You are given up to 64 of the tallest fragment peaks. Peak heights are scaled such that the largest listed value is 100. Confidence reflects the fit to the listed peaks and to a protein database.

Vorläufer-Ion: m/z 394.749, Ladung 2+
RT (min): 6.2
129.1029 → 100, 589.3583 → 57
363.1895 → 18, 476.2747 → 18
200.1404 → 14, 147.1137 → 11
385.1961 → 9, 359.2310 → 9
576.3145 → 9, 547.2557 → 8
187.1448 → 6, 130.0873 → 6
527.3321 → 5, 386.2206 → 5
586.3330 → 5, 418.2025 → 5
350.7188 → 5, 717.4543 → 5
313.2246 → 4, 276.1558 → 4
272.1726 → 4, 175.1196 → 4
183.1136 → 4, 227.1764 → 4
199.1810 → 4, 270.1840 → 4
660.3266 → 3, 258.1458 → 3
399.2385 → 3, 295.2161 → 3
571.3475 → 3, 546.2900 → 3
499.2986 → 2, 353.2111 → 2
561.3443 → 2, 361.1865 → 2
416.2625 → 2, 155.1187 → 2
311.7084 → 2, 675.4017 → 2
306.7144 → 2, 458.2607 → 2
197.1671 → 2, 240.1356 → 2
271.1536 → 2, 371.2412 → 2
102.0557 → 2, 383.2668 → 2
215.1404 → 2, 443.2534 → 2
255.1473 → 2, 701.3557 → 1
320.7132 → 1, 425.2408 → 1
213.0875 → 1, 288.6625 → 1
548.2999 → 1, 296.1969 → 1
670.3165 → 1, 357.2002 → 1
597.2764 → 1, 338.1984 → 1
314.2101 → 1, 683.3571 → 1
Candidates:
1) AKLLSEK - 99%
Modified residues: none | Formula: C35H65N9O11 | Monoisotopic mass: 787.4804 Da | Intensity explained: 70% | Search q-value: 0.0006 | Organism: Acididesulfobacillus acetoxydans | Neutral mass: 787.483 Da
Peak annotations:
- 102.0557: imm E
- 129.1029: y1-H2O
- 130.0873: y1-NH3
- 147.1137: y1
- 183.1136: b2-NH3
- 199.1810: internal LL-CO
- 200.1404: b2
- 227.1764: internal LL
- 258.1458: y2-H2O
- 276.1558: y2
- 295.2161: b3-H2O
- 296.1969: b3-NH3
- 313.2246: b3
- 314.2101: internal LLS
- 350.7188: y6-NH3 2+
- 359.2310: y6 2+
- 363.1895: y3
- 443.2534: internal LLSE
- 458.2607: y4-H2O
- 476.2747: y4
- 571.3475: y5-H2O
- 589.3583: y5
- 717.4543: y6

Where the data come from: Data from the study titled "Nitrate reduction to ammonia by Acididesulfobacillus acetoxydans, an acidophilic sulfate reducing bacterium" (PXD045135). Material from Acididesulfobacillus acetoxydans was analysed. Conditions of this sample: strain: DSM 29876; material: cells; medium: anoxic basal medium with glycerol and yeast extract; time: mid-exponential phase; treatment: nitrate as electron acceptor (20 mM nitrate). Protein cleavage by trypsin. The measurements used Orbitrap Exploris 480 as the mass spectrometer and HCD for fragmentation.